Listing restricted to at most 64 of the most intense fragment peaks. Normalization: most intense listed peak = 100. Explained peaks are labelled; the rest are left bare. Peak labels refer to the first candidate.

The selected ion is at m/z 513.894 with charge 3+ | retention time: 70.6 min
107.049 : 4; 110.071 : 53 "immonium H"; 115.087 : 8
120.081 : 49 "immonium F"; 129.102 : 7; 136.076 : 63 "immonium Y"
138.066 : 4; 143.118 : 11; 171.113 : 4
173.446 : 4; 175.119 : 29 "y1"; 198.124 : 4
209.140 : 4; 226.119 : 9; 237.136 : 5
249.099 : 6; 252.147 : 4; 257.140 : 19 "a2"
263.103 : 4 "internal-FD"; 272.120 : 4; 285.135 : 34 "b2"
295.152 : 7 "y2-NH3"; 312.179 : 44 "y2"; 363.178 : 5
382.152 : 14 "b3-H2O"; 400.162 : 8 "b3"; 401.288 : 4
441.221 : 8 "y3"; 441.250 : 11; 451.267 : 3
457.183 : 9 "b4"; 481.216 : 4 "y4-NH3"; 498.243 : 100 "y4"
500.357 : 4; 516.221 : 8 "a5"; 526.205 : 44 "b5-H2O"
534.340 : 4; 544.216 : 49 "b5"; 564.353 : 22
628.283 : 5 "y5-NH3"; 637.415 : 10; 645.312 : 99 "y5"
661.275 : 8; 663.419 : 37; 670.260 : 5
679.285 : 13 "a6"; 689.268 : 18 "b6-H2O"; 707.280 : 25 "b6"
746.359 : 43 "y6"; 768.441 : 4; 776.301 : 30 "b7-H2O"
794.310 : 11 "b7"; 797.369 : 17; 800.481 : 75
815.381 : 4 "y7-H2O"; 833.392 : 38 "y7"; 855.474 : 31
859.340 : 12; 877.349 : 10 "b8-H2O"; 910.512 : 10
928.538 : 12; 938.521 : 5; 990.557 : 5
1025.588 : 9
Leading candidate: HFDGSYSTFGEHR (prob. 99%)
Mods: none
Molecular formula: C68H90N20O22
Theoretical neutral mass: 1538.6539 Da
Explained intensity: 69%
Cleavages seen: 11 of 12
Source protein: Alpha-2-macroglobulin (A2M, Q7SIH1)
Protein positions: 1057-1069

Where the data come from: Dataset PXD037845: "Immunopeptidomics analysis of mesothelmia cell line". Derived from Homo sapiens. No protease step here; the peptides were measured undigested. Instrument used: Orbitrap Fusion.